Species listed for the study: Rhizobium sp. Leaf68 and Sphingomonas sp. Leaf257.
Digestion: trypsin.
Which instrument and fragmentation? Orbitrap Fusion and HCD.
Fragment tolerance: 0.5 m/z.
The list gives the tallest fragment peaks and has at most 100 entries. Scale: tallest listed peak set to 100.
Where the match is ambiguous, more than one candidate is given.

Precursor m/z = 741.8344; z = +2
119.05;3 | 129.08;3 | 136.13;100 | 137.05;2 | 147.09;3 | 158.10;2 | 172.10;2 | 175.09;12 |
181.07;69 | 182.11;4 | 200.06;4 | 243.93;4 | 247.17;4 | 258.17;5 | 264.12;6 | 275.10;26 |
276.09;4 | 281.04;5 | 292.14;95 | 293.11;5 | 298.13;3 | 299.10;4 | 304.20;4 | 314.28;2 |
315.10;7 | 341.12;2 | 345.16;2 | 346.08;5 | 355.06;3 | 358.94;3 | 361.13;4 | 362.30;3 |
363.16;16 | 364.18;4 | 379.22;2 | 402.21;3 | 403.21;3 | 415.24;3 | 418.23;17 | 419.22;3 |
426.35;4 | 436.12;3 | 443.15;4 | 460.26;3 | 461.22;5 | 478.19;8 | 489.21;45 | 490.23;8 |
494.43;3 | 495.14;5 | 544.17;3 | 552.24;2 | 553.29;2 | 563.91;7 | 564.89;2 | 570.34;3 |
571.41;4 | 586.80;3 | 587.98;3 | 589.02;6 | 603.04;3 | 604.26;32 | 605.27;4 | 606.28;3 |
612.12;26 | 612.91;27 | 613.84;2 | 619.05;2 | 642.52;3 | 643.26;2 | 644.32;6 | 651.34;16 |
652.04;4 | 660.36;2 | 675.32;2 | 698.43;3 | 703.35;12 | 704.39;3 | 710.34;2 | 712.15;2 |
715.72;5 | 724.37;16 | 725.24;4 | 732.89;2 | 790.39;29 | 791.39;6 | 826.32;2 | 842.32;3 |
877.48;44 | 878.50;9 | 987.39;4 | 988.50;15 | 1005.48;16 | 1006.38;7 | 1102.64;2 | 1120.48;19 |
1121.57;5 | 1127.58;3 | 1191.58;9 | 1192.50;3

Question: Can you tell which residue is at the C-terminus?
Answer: The residue is arginine (R).

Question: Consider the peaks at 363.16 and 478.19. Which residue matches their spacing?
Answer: The residue mass of aspartate (D) is 115.03, which matches the gap of 115.03.

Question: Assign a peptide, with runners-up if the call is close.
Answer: YQADQSSVDAGWR - 0.99

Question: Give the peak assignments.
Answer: [(175.09, "y1"), (361.13, "y2"), (418.23, "y3"), (489.21, "y4"), (604.26, "y5"), (703.35, "y6"), (790.39, "y7"), (877.48, "y8"), (1005.48, "y9"), (1120.48, "y10"), (1191.58, "y11"), (292.14, "b2"), (363.16, "b3"), (478.19, "b4"), (606.28, "b5"), (158.10, "y1-17"), (988.50, "y9-17"), (651.34, "y12-18(2+)"), (275.10, "b2-17"), (345.16, "b3-18"), (346.08, "b3-17"), (460.26, "b4-18"), (461.22, "b4-17"), (675.32, "b6-18"), (264.12, "a2"), (364.18, "b3 13C"), (419.22, "y3 13C"), (490.23, "y4 13C"), (605.27, "y5 13C"), (704.39, "y6 13C"), (791.39, "y7 13C"), (878.50, "y8 13C"), (1006.38, "y9 13C"), (1121.57, "y10 13C"), (1192.50, "y11 13C")]

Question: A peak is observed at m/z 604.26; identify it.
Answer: m/z 604.26 is assigned as y5, that is, the last 5 residues (DAGWR), charge 1+.

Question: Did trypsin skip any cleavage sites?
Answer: It has none.